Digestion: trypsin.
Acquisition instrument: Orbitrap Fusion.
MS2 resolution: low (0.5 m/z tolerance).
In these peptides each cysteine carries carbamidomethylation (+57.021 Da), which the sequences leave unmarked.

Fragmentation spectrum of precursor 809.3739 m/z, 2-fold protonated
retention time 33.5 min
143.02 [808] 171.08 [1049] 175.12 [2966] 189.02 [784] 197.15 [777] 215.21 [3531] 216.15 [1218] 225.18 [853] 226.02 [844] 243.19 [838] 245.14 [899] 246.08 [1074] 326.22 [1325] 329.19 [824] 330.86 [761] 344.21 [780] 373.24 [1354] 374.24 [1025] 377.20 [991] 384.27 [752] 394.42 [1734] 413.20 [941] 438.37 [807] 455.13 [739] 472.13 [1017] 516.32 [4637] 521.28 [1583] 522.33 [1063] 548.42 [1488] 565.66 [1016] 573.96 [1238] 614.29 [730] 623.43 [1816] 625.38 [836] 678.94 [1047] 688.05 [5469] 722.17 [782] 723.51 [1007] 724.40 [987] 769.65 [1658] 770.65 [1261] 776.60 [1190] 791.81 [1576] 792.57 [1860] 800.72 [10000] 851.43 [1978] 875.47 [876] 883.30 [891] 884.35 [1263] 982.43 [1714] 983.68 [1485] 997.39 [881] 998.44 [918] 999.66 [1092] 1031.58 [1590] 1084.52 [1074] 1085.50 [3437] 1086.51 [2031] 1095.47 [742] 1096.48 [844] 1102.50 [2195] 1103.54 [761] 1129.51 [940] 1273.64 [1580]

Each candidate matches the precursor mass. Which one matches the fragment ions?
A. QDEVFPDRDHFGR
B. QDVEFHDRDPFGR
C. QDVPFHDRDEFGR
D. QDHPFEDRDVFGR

A
Matches (b and y ions) = 11 for A, 7 for B, 7 for C and 5 for D.

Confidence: 99%
Fragment annotation:
800.72  precursor-H2O(2+)
688.05  y11(2+)
516.32  y4
215.21  y2-NH3
1085.50  b9-NH3
175.12  y1
1102.50  b9
1086.51  b9-NH3 M+1
623.43  y10(2+)
394.42  y6(2+)
982.43  y8-NH3
373.24  b3
884.35  y7-H2O
573.96  y9(2+)
999.66  y8
1084.52  b9-H2O
472.13  b4
1129.51  y9-NH3
1103.54  b9 M+1
455.13  b4-NH3